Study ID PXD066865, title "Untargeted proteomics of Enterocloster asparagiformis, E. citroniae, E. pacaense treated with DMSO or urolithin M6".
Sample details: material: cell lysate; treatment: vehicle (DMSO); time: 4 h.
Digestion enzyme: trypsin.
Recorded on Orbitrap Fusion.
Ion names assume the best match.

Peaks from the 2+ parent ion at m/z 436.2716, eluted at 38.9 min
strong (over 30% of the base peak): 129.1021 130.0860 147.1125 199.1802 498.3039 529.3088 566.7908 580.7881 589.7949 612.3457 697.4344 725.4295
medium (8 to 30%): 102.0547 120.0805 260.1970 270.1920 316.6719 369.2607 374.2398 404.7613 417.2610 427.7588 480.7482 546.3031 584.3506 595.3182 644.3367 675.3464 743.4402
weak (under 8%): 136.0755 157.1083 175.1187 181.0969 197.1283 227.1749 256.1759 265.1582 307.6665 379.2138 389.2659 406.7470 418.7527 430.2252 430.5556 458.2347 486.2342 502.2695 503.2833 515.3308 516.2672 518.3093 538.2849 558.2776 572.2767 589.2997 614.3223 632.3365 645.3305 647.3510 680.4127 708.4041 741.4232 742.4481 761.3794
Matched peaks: 612.3457 b5, 147.1125 y1, 129.1021 y1-H2O, 697.4344 a6, 130.0860 y1-NH3, 725.4295 b6, 498.3039 b4, 427.7588 precursor-NH3 2+, 102.0547 imm. E, 260.1970 y2, 369.2607 b3, 595.3182 b5-NH3, 584.3506 a5, 374.2398 y3, 503.2833 y4, 708.4041 b6-NH3, 256.1759 b2
ID: RVLENLK
Match confidence: 0.99
Mods: none
Molecular formula: C38H70N12O11
Monoisotopic mass: 870.5287 Da
Error: -0.1 ppm
Measured neutral mass: 870.529 Da